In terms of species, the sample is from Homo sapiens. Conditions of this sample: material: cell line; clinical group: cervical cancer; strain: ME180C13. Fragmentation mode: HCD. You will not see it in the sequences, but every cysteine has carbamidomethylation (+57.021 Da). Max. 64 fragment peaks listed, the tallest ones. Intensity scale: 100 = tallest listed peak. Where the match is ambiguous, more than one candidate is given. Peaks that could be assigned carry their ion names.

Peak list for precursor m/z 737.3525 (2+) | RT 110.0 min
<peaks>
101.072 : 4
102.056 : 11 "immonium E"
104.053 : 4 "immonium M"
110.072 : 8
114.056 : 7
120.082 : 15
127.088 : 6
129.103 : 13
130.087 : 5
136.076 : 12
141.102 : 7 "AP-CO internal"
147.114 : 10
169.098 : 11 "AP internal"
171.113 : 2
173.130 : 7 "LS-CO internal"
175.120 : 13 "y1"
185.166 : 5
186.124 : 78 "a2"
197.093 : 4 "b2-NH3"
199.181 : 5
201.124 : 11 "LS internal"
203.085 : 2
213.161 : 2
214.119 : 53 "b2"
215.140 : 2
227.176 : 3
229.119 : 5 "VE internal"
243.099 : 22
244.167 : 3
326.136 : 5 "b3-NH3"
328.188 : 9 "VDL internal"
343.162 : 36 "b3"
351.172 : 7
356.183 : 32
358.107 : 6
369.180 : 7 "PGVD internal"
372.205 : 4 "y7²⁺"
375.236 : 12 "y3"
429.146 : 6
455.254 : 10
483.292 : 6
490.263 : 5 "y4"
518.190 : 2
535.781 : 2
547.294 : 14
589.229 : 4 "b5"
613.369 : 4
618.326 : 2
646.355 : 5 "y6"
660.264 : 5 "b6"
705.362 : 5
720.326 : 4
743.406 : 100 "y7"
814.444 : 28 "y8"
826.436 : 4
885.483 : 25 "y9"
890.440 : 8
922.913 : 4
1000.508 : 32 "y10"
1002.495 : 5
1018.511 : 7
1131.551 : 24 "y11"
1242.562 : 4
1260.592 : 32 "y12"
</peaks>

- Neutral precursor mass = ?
  1472.690 Da [(m/z − 1.00728) × 2].

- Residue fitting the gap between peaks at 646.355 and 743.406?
  A residue mass of 97.053, that of proline (P), matches the observed gap of 97.051.

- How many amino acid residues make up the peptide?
  14 residues.

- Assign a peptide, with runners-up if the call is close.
  NVEMDAAPGVDLSR
Probability correct: 0.90
Competing matches: none close

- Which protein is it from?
  Keratin, type I cytoskeletal 14 (KRT14, P02533), residues 269 to 282 (not unique: other genes encoding it, 2).

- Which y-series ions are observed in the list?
  y1, y3, y4, y6, y7, y8, y9, y10, y11 and y12.

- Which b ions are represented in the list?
  b2, b3, b5 and b6.